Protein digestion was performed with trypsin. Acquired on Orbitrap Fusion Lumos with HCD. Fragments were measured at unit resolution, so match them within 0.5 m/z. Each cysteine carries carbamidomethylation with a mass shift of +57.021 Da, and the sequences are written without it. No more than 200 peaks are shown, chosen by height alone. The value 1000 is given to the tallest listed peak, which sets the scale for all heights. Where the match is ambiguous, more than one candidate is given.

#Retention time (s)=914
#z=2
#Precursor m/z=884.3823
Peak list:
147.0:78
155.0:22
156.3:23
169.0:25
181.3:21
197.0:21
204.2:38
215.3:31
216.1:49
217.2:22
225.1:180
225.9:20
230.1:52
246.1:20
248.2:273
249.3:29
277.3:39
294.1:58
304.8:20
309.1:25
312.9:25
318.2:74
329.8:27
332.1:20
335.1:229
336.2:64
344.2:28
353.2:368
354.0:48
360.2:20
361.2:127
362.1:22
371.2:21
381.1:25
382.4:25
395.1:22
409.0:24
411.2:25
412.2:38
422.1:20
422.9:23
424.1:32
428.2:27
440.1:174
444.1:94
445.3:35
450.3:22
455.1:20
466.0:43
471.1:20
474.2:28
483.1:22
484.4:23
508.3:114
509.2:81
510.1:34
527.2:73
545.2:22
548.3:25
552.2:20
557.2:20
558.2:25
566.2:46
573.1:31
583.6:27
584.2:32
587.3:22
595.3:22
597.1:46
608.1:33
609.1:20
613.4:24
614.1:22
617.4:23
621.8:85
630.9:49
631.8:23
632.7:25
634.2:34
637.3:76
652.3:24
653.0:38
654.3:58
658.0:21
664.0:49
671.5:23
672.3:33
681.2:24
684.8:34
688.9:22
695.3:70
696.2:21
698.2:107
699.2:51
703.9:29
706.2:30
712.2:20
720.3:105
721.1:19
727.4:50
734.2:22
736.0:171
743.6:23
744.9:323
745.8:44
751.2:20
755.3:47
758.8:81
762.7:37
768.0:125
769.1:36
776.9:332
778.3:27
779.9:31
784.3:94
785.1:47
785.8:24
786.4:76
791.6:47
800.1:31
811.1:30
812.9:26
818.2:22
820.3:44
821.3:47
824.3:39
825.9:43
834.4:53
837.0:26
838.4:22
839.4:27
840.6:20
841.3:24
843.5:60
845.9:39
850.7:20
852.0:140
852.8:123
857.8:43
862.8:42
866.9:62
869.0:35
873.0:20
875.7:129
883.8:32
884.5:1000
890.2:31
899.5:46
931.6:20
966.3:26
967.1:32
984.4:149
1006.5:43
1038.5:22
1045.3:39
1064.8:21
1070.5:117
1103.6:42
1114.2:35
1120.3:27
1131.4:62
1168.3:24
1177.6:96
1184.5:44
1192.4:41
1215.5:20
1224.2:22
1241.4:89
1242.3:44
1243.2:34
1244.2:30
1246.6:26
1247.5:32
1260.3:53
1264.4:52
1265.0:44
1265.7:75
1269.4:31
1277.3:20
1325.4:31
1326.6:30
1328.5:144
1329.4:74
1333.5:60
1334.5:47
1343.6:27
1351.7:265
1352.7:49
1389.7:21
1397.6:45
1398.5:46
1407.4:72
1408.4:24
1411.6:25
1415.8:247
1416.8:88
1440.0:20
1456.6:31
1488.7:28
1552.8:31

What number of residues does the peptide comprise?
Its length is 16 residues.

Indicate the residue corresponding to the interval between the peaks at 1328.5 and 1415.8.
The spacing comes out at 87.3. That corresponds to serine (S), residue mass 87.0.

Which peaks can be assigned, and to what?
m/z 147.0: y1 +K
m/z 248.2: y2 +T
m/z 361.2: y3 +I
m/z 508.3: y4 +M[Oxidation]
m/z 637.3: y5 +E
m/z 784.3: y6 +F
m/z 899.5: y7 +D
m/z 1070.5: y9 +GN
m/z 1184.5: y10 +N
m/z 1241.4: y11 +G
m/z 1328.5: y12 +S
m/z 1415.8: y13 +S
m/z 776.9: y14(2+) +H
m/z 216.1: b2 +SQ
m/z 353.2: b3 +H
m/z 440.1: b4 +S
m/z 527.2: b5 +S
m/z 584.2: b6 +G
m/z 698.2: b7 +N
m/z 755.3: b8 +G
m/z 984.4: b10 +ND
m/z 1131.4: b11 +F
m/z 1407.4: b13 +EM[Oxidation]
m/z 230.1: y2-18
m/z 344.2: y3-17
m/z 1398.5: y13-17
m/z 335.1: b3-18
m/z 566.2: b6-18
m/z 681.2: b7-17
m/z 966.3: b10-18
m/z 412.2: a4
m/z 875.7: p-18(2+)
m/z 354.0: b3 isotope
m/z 362.1: y3 isotope
m/z 699.2: b7 isotope
m/z 1242.3: y11 isotope
m/z 1329.4: y12 isotope
m/z 1408.4: b13 isotope
m/z 1416.8: y13 isotope

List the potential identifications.
SQHSSGNGNDFEM[Oxidation]ITK - very high

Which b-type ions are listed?
b2, b3, b4, b5, b6, b7, b8, b10, b11 and b13.

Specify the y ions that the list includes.
y1, y2, y3, y4, y5, y6, y7, y9, y10, y11, y12, y13 and y14.

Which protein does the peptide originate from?
Translocation protein SEC62 (SEC62, Q99442, Homo sapiens), residues 353 to 368.